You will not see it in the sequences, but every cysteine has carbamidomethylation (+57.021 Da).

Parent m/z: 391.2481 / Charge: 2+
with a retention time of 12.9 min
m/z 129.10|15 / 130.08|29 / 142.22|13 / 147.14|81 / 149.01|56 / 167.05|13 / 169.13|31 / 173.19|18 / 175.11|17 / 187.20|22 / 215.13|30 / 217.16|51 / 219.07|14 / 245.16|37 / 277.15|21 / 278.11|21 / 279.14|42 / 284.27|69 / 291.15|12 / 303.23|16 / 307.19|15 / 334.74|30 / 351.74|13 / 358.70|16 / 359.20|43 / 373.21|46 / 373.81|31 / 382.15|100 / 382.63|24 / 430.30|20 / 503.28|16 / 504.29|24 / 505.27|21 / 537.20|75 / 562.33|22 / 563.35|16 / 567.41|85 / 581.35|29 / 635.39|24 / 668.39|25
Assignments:
147.14,y1
359.20,y3
430.30,y4
567.41,y5
284.27,y5++
668.39,y6
334.74,y6++
215.13,b2
635.39,b6
129.10,y1-H2O
130.08,y1-NH3
187.20,a2
382.15,precursor-H2O++
Interpretation: LTHALVK (good, 95%)
Modifications: none
Molecular formula: C36H64N10O9
Explained intensity: 45%
Bond coverage: 5 of 6
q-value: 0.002

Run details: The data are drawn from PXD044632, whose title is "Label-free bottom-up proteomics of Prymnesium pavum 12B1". The analysed material came from Prymnesium parvum. Sample conditions: strain: 12B1; material: lyophilized cell pellet; extract: tryptic peptides (urea/SDS lysate). The peptides come from proteins digested with trypsin. Mass spectrometer Orbitrap Fusion, fragmentation CID. Low-resolution MS/MS; allow 0.5 m/z on fragment masses.